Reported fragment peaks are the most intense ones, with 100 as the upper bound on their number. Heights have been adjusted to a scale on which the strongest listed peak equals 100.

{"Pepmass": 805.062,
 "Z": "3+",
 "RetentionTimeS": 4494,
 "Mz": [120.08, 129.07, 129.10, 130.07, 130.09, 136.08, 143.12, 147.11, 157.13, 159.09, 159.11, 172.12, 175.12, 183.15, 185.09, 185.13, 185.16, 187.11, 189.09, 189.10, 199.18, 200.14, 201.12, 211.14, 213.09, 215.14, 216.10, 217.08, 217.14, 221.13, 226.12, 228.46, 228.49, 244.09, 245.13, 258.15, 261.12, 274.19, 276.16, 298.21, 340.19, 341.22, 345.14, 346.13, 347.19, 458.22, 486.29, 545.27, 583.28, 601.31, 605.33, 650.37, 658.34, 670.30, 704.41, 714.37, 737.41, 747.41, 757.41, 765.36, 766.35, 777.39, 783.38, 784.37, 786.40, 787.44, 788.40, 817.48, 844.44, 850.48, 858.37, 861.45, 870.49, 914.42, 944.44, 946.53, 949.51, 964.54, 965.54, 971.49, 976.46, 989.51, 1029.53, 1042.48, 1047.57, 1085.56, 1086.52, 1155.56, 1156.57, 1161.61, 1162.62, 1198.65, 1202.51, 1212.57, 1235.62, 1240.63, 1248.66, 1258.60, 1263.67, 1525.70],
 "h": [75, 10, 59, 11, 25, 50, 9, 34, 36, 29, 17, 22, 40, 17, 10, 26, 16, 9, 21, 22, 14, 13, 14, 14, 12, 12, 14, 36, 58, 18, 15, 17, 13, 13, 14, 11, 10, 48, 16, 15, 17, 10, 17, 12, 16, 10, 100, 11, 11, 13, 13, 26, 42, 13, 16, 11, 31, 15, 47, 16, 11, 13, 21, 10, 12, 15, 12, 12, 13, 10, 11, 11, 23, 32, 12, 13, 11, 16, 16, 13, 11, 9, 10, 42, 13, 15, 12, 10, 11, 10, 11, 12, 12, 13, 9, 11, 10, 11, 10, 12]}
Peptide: ALASCHSLMQLDDGTLVGDPLEK, 99%
Monoisotopic mass: 2412.1665 Da
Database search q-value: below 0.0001
Observed mass: 2412.164 Da
Order taken from the database: A1-L2, A3-H6, D12-T15, G18-D19, P20-L21
What each peak is: y(1)+ +K 147.11; y(2)+ +E 276.16; y(4)+ +PL 486.29; y(6)+ +GD 658.34; y(7)+ +V 757.41; y(8)+ +L 870.49; y(12)+ 1258.60; b(2)+ +AL 185.13; b(6)+ 583.28; b(7)+ +S 670.30; b(8)+ +L 783.38; b(9)+ +M 914.42; b(10)+ +Q 1042.48; b(11)+ +L 1155.56; y(1)-H2O+ 129.10; y(1)-NH3+ 130.09; y(2)-H2O+ 258.15; y(2)-NH3++ 130.07; y(12)-H2O+ 1240.63; b(8)-H2O+ 765.36; b(15)-H2O+ 1525.70; a(2)+ 157.13; b(11)+ isotope 1156.57

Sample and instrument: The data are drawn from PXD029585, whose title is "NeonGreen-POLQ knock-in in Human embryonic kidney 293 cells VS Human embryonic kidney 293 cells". The sample was taken from Homo sapiens. Conditions of this sample: strain: HEK-293T; material: nuclear extract; extract: mNeonGreen-Trap immunoprecipitation. The peptides come from proteins digested with trypsin. Run on Orbitrap Exploris 480, fragmented with HCD.